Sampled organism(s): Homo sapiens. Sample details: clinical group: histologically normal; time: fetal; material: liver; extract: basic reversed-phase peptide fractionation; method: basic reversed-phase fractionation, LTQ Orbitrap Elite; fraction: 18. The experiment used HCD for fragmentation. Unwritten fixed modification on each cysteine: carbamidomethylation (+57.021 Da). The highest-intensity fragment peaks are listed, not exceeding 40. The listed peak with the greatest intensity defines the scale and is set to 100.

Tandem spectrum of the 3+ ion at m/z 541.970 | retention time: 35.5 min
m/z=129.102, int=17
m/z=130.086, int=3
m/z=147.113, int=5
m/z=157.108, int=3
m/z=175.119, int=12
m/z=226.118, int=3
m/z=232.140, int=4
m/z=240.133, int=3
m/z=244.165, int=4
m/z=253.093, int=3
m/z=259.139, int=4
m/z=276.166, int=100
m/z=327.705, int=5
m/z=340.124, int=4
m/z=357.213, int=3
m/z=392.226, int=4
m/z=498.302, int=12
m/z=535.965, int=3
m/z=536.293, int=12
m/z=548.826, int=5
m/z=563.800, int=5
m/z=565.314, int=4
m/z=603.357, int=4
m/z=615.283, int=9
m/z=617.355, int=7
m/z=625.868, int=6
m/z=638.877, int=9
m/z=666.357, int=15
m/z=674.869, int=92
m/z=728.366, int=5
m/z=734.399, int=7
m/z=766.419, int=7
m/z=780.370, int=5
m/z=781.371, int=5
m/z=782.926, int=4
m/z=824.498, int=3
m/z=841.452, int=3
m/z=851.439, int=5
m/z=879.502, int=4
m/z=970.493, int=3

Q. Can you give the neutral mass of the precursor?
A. 1622.888 Da, obtained as 3 × (m/z − 1.00728).

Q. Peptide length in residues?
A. 13 residues.

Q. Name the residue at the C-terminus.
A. Residue: arginine (R).

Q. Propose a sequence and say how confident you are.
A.
* RLIDREIISHDTR	near certain, 99%

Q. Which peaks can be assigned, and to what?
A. y1-H2O at 157.108 | y1 at 175.119 | internal-HD at 253.093 | y2-NH3 at 259.139 | y2 at 276.166 | b5^2 at 327.705 | internal-SHD at 340.124 | b6^2 at 392.226 | b4 at 498.302 | precursor-H2O^3 at 535.965 | precursor-NH3^3 at 536.293 | b9^2 at 548.826 | y9^2 at 563.800 | y5 at 615.283 | b10^2 at 617.355 | b11-NH3^2 at 666.357 | b11^2 at 674.869 | y6 at 728.366 | y12^2 at 734.399 | b6-NH3 at 766.419 | y7 at 841.452 | b7-NH3 at 879.502 | y8 at 970.493